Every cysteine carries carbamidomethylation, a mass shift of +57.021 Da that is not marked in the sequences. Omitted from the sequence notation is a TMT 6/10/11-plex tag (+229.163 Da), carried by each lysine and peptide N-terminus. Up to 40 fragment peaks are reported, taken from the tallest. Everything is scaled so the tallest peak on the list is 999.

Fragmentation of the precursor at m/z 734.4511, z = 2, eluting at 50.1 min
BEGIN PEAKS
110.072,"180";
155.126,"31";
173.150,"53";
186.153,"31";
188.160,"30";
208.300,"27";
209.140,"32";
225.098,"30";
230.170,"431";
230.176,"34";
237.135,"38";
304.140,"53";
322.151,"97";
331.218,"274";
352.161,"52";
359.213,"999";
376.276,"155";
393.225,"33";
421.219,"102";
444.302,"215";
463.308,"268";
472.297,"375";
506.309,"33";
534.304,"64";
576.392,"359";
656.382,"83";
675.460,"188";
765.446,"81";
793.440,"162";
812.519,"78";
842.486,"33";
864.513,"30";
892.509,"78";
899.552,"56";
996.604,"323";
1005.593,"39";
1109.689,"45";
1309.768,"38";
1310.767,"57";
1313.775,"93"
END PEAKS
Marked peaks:
376.276  y(1)+ +K
463.308  y(2)+ +S
576.392  y(3)+ +L
675.460  y(4)+ +V
812.519  y(5)+ +H
899.552  y(6)+ +S
996.604  y(7)+ +P
1109.689  y(8)+ +I
359.213  b(1)+ +E
472.297  b(2)+ +I
656.382  b(4)+ +PS
793.440  b(5)+ +H
892.509  b(6)+ +V
1005.593  b(7)+ +L
331.218  a(1)+
444.302  a(2)+
765.446  a(5)+
864.513  a(6)+
209.140  internal HV-CO
225.098  internal SH
237.135  internal HV
304.140  internal PSH-H2O
322.151  internal PSH
421.219  internal PSHV
534.304  internal PSHVL
110.072  immonium H
230.170  intact tag
Match: EIPSHVLSK (99%)
Calculated monoisotopic mass: 1466.8863 Da; Explained intensity: 90%; Bond coverage: 8 of 8; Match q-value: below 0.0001; Taxon: Homo sapiens; Residues the ladder does not order: none

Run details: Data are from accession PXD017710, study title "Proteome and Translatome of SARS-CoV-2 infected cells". The sample analysed here came from Homo sapiens. Digest: trypsin. Spectra from Q Exactive HF, fragmentation method HCD.